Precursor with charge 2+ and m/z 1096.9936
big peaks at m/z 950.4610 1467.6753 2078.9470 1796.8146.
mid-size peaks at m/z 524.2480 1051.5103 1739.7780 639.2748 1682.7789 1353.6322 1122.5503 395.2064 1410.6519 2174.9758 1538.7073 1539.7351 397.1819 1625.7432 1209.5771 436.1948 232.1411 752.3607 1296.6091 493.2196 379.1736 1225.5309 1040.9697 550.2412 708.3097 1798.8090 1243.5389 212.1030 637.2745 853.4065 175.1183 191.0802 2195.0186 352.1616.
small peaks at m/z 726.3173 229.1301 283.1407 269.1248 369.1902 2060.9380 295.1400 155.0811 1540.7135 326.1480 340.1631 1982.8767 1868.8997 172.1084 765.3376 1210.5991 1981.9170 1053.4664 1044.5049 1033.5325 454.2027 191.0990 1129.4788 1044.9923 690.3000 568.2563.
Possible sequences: {"GGPGGAGGGSAGGGSSATPTLDEYGR": "99%"}
Mods: none | Molecular formula: C88H137N29O37 | Calculated monoisotopic mass: 2191.9730 Da | Intensity explained: 87% | Bonds covered: 24 of 25 | Source protein: ATP-dependent Clp protease ATP-binding subunit ClpC (clpC1, A0ABY3YVF4) | Precursor neutral mass: 2191.973 Da
Interpreted peaks: 950.4610 -> y8; 1467.6753 -> y15; 2078.9470 -> y24; 1796.8146 -> y20; 524.2480 -> y4; 1051.5103 -> y9; 1739.7780 -> y19; 639.2748 -> y5; 1682.7789 -> y18; 1353.6322 -> y13; 1122.5503 -> y10; 395.2064 -> y3; 1410.6519 -> y14; 1538.7073 -> y16; 397.1819 -> b6; 1625.7432 -> y17; 1209.5771 -> y11; 436.1948 -> b7-H2O; 232.1411 -> y2; 752.3607 -> y6; 1296.6091 -> y12; 493.2196 -> b8-H2O; 379.1736 -> b6-H2O; 1225.5309 -> b18-H2O; 550.2412 -> b9-H2O; 708.3097 -> b11-H2O; 1798.8090 -> b23; 1243.5389 -> b18; 212.1030 -> b3; 637.2745 -> b10-H2O; 853.4065 -> y7; 175.1183 -> y1; 726.3173 -> b11; 283.1407 -> PGGA internal; 269.1248 -> b4; 369.1902 -> a6; 2060.9380 -> y24-H2O; 155.0811 -> GP internal; 326.1480 -> b5; 340.1631 -> PGGAG internal; 765.3376 -> b12-H2O; 454.2027 -> b7; 568.2563 -> b9

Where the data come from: The sample was obtained from Streptomyces rimosus subsp. rimosus. The sample: material: cells. Cleavage enzyme: trypsin. The instrument was Q Exactive HF. The software merged each recognised isotope cluster into one peak at charge 1.